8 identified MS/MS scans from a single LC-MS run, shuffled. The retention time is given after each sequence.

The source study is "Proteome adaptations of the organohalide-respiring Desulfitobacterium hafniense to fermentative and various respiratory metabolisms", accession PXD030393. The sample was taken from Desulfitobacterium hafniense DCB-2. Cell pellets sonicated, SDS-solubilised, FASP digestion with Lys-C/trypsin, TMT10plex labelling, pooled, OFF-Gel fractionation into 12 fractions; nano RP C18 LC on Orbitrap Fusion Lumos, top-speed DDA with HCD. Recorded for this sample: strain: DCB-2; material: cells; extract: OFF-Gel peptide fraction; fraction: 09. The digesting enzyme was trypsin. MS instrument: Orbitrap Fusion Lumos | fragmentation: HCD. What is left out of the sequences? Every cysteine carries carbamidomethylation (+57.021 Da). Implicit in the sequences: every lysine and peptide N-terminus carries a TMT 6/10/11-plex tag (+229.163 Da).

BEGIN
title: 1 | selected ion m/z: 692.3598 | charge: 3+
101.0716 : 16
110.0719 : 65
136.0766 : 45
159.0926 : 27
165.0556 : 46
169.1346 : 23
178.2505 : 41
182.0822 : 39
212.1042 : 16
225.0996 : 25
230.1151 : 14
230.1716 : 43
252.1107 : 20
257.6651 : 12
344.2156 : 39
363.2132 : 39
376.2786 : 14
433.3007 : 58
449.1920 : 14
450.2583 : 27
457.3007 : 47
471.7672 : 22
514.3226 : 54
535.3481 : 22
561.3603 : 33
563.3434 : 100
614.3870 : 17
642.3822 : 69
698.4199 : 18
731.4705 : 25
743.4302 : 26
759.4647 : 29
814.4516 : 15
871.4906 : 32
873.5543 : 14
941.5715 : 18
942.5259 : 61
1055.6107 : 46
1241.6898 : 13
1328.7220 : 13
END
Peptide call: NLGQTQAIWSHNNTVY
How sure: confident
Identified fragments: 101.0716 is Imm-Q, 110.0719 is Imm-H, 136.0766 is Imm-Y, 159.0926 is Imm-W, 182.0822 is y1, 212.1042 is QT-H2O internal, 225.0996 is SH internal, 230.1151 is QT internal, 230.1716 is intact tag, 252.1107 is HN internal, 344.2156 is b1, 457.3007 is b2, 514.3226 is b3, 614.3870 is a4, 642.3822 is b4, 743.4302 is b5, 871.4906 is b6, 942.5259 is b7, 1055.6107 is b8, 1241.6898 is b9, 1328.7220 is b10
Retention time: 88.2 min

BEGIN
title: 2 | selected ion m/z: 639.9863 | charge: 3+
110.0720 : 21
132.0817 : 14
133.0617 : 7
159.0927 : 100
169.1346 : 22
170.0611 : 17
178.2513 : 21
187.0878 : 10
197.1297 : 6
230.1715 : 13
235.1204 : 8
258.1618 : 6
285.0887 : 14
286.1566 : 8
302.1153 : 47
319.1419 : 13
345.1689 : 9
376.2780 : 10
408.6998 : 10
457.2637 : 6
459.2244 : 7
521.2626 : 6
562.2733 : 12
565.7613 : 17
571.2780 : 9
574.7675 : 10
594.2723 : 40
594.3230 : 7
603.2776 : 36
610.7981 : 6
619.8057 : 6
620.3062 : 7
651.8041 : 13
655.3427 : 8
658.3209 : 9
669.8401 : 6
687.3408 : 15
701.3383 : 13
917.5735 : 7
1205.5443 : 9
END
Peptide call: GSM[Oxidation]HGTTSGSGPVVVWN
How sure: confident
Identified fragments: 110.0720 is Imm-H, 133.0617 is y1, 159.0927 is Imm-W, 169.1346 is PV-CO internal, 197.1297 is PV internal, 230.1715 is intact tag, 258.1618 is VW-CO internal, 286.1566 is VW internal, 302.1153 is y2-NH3, 319.1419 is y2, 408.6998 is b6 2+, 457.2637 is b3-CH4SO, 459.2244 is b7 2+, 521.2626 is b3, 565.7613 is b10-H2O 2+, 574.7675 is b10 2+, 594.2723 is b11-H2O 2+, 594.3230 is b4-CH4SO, 603.2776 is b11 2+, 651.8041 is b12 2+, 658.3209 is b4, 701.3383 is b13 2+, 1205.5443 is b11
Retention time: 75.5 min

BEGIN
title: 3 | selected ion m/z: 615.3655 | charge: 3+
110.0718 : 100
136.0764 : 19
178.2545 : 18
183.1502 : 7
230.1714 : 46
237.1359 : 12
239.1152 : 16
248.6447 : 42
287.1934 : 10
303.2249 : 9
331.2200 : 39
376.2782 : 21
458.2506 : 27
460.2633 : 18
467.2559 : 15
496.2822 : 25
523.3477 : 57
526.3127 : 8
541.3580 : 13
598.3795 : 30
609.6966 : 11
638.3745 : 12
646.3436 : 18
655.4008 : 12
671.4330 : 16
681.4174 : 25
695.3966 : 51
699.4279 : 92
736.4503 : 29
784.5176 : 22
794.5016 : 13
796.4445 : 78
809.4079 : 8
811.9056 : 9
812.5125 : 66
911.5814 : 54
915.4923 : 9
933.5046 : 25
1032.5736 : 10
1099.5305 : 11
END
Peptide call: TPLGTIVHTGDFK
How sure: confident
Identified fragments: 110.0718 is Imm-H, 230.1714 is intact tag, 237.1359 is VH internal, 239.1152 is HT internal, 303.2249 is a1, 331.2200 is b1, 376.2782 is y1, 458.2506 is y6-H2O 2+, 467.2559 is y6 2+, 523.3477 is y2, 541.3580 is b3, 598.3795 is b4, 638.3745 is y3, 671.4330 is a5, 681.4174 is b5-H2O, 695.3966 is y4, 699.4279 is b5, 784.5176 is a6, 794.5016 is b6-H2O, 796.4445 is y5, 812.5125 is b6, 911.5814 is b7, 915.4923 is y6-H2O, 933.5046 is y6, 1032.5736 is y7
Retention time: 88.8 min

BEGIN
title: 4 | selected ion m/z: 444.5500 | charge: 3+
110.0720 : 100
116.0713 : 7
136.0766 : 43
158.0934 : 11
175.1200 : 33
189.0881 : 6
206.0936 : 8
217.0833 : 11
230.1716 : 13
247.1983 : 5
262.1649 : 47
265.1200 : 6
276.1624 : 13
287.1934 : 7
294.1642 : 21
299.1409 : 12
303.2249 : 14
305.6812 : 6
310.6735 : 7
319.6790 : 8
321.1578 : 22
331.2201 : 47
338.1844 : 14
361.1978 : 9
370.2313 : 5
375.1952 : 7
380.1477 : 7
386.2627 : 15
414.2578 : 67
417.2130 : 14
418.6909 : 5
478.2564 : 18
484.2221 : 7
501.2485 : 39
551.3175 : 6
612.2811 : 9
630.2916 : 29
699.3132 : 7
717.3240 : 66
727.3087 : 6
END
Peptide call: TM[Oxidation]HSEYYR
How sure: confident
Identified fragments: 110.0720 is Imm-H, 136.0766 is Imm-Y, 158.0934 is y1-NH3, 175.1200 is y1, 189.0881 is SE-CO internal, 217.0833 is SE internal, 230.1716 is intact tag, 303.2249 is a1, 321.1578 is y2-NH3, 331.2201 is b1, 338.1844 is y2, 380.1477 is SEY internal, 414.2578 is b2-CH4SO, 418.6909 is y6-H2O 2+, 478.2564 is b2, 484.2221 is y3-NH3, 501.2485 is y3, 551.3175 is b3-CH4SO, 612.2811 is y4-H2O, 630.2916 is y4, 699.3132 is y5-H2O, 717.3240 is y5
Retention time: 42.4 min

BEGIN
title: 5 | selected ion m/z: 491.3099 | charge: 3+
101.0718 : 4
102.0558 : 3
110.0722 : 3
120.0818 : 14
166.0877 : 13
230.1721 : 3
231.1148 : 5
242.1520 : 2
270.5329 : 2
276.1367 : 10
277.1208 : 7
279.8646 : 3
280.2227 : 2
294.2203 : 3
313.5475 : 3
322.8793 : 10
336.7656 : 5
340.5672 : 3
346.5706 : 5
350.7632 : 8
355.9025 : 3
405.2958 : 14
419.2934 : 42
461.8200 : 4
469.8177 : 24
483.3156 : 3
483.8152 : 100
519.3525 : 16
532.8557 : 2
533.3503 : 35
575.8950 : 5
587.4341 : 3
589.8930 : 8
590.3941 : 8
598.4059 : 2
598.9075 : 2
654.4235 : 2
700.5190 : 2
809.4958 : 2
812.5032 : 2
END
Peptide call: KIHEVLQF
How sure: confident
Identified fragments: 101.0718 is Imm-Q, 102.0558 is Imm-E, 110.0722 is Imm-H, 120.0818 is Imm-F, 166.0877 is y1, 230.1721 is intact tag, 242.1520 is LQ internal, 276.1367 is y2-H2O, 277.1208 is y2-NH3, 294.2203 is b1 2+, 350.7632 is b2 2+, 419.2934 is b3 2+, 483.8152 is b4 2+, 533.3503 is b5 2+, 587.4341 is b1, 589.8930 is b6 2+, 590.3941 is b6 2+ 13C, 700.5190 is b2
Retention time: 85.0 min

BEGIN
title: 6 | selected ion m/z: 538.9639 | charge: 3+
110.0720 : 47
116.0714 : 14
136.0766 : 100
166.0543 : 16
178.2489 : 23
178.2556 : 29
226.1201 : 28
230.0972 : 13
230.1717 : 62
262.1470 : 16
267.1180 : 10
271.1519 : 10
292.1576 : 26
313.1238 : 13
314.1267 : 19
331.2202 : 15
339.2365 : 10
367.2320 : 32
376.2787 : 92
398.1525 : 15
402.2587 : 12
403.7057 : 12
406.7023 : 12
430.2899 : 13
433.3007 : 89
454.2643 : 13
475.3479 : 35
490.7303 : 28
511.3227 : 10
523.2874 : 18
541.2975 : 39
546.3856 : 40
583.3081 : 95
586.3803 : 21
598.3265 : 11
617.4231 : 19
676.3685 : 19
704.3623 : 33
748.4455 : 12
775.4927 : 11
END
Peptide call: HTN[Deamidated]PCGTALGK
How sure: confident
Identified fragments: 110.0720 is Imm-H, 230.1717 is intact tag, 292.1576 is b3 2+, 339.2365 is a1, 367.2320 is b1, 376.2787 is y1, 433.3007 is y2, 490.7303 is b7-H2O 2+, 546.3856 is y3, 583.3081 is b3, 617.4231 is y4, 775.4927 is y6
Retention time: 57.6 min

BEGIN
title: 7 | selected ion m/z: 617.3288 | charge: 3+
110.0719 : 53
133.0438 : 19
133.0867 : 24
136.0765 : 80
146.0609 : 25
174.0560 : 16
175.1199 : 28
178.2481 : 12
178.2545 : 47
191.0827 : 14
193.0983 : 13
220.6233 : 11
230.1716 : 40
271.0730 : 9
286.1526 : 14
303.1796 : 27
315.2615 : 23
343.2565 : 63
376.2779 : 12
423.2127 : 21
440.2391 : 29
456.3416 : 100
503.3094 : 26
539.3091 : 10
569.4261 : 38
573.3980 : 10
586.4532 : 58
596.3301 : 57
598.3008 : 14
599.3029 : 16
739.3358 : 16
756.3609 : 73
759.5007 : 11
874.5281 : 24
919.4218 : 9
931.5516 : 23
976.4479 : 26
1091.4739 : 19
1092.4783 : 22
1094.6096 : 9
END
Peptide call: IILW[Trp->Kynurenin]DGYCGVHQR
How sure: fairly confident
Identified fragments: 110.0719 is Imm-H, 133.0438 is Imm-C(cam), 136.0765 is Imm-Y, 175.1199 is y1, 220.6233 is y3 2+, 230.1716 is intact tag, 286.1526 is y2-NH3, 303.1796 is y2, 315.2615 is a1, 343.2565 is b1, 423.2127 is y3-NH3, 440.2391 is y3, 456.3416 is b2, 539.3091 is y4, 569.4261 is b3, 596.3301 is y5, 739.3358 is y6-NH3, 756.3609 is y6, 759.5007 is b4, 874.5281 is b5, 919.4218 is y7, 931.5516 is b6, 976.4479 is y8, 1091.4739 is y9, 1092.4783 is y9 13C, 1094.6096 is b7
Retention time: 91.3 min

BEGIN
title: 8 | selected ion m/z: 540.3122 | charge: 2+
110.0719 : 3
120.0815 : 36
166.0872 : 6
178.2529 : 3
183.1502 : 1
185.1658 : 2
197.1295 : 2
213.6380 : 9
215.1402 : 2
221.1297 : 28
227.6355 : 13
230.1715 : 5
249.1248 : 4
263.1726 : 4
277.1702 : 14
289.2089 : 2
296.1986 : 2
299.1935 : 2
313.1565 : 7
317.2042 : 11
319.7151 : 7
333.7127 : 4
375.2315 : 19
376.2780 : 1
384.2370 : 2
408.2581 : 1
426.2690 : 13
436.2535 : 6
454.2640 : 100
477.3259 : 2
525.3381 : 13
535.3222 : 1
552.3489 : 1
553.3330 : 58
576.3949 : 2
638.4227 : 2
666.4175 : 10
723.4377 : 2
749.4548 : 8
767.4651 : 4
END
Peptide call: SHVITFF
How sure: confident
Identified fragments: 110.0719 is Imm-H, 120.0815 is Imm-F, 166.0872 is y1, 197.1295 is IT-H2O internal, 215.1402 is IT internal, 221.1297 is TF-CO internal, 230.1715 is intact tag, 249.1248 is TF internal, 289.2089 is a1, 313.1565 is y2, 317.2042 is b1, 333.7127 is b4 2+, 375.2315 is b5-H2O 2+, 384.2370 is b5 2+, 426.2690 is a2, 436.2535 is b2-H2O, 454.2640 is b2, 525.3381 is a3, 535.3222 is b3-H2O, 553.3330 is b3, 638.4227 is a4, 666.4175 is b4, 749.4548 is b5-H2O, 767.4651 is b5
Retention time: 96.9 min